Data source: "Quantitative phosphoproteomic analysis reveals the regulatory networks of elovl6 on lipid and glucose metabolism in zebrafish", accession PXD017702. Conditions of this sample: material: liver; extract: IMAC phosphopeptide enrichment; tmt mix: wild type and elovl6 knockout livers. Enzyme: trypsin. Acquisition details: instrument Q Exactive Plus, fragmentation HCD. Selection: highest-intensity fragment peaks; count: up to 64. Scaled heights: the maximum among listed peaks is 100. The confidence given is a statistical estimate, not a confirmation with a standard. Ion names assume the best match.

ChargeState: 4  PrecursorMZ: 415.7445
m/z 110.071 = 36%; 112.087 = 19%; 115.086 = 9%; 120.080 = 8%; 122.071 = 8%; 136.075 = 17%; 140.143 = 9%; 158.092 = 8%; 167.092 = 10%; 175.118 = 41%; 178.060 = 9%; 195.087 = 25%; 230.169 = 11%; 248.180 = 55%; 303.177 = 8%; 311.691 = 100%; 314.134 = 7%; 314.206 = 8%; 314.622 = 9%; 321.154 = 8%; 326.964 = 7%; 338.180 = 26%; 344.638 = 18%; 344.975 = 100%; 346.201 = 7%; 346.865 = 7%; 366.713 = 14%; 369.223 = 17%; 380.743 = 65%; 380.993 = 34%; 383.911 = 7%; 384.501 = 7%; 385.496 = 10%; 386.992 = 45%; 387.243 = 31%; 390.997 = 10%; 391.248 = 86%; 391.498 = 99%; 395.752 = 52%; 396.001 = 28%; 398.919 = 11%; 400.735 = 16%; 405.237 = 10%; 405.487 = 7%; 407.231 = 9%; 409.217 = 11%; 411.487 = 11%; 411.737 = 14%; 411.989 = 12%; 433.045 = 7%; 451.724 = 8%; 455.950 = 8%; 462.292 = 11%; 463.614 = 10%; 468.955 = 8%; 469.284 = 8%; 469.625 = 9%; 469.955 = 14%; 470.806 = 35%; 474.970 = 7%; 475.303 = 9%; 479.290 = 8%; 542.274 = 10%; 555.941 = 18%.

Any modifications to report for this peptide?
Yes, record a TMT 6/10/11-plex tag on the N-terminus, a TMT 6/10/11-plex tag on K2 and phosphorylation on S4.

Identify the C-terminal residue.
Arginine, i.e. R.

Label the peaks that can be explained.
y1 at 175.12; y3 at 369.22; y5^2+ at 311.69; b4^3+ at 346.87; y1-17 at 158.09; y5-17^2+ at 303.18; y6-98^2+ at 346.20; b4-98^2+ at 470.81; parent-98^4+ at 391.25; parent-17^4+ at 411.49; immonium R-17 at 112.09; whole tag at 230.17; parent-98^4+ isotope at 391.50; parent-17^4+ isotope at 411.74; parent-17^4+ 2nd isotope at 411.99

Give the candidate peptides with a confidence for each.
(tmt)-QK(tmt)RS(ph)PRPPR [0.95]

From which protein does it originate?
Golgi-specific brefeldin A-resistance guanine nucleotide exchange factor 1 isoform X1 (gbf1, A0AA54CV65), residues 242 to 250.

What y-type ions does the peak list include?
y1, y3 and y5.

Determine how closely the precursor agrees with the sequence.
Error in ppm: -0.6 (calculated m/z 415.7448).